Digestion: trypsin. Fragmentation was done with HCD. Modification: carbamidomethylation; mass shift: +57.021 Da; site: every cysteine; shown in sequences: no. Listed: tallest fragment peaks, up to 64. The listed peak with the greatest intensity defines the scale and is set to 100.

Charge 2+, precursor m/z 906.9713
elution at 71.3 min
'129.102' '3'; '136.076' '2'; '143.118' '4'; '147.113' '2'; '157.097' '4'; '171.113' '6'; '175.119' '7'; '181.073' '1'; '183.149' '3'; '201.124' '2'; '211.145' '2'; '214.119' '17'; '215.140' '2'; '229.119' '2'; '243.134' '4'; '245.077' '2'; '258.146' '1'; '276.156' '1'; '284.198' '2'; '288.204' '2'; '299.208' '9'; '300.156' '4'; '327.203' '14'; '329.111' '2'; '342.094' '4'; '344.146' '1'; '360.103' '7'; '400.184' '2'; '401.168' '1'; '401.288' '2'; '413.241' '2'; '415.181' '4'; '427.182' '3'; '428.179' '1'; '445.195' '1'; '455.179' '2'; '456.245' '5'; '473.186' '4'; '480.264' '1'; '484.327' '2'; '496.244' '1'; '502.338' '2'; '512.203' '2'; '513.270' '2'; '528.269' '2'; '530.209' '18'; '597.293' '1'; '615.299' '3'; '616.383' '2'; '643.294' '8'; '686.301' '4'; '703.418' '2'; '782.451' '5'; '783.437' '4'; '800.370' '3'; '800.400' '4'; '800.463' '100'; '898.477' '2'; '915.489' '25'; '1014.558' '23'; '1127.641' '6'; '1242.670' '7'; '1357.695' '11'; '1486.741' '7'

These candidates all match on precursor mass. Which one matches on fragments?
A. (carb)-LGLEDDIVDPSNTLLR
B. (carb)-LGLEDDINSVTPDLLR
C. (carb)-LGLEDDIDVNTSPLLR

A

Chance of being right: 99%
What each peak is: a1 (129.102), int. GL-CO (143.118), b1 (157.097), int. GL (171.113), y1 (175.119), int. DI-CO (201.124), b2 (214.119), int. TL (215.140), int. DI (229.119), int. LE (243.134), int. ED (245.077), y2 (288.204), a3 (299.208), int. GLE (300.156), b3 (327.203), int. EDD-H2O (342.094), int. DDI (344.146), int. EDD (360.103), int. PSNT (400.184), y3 (401.288), int. GLED (415.181), b4 (456.245), int. LEDD (473.186), y4-H2O (484.327), y4 (502.338), int. PSNTL (513.270), y5 (616.383), b6 (686.301), y7-H2O (782.451), y7-NH3 (783.437), y7 (800.463), y8 (915.489), y9 (1014.558), y10 (1127.641), y11 (1242.670), y12 (1357.695), y13 (1486.741)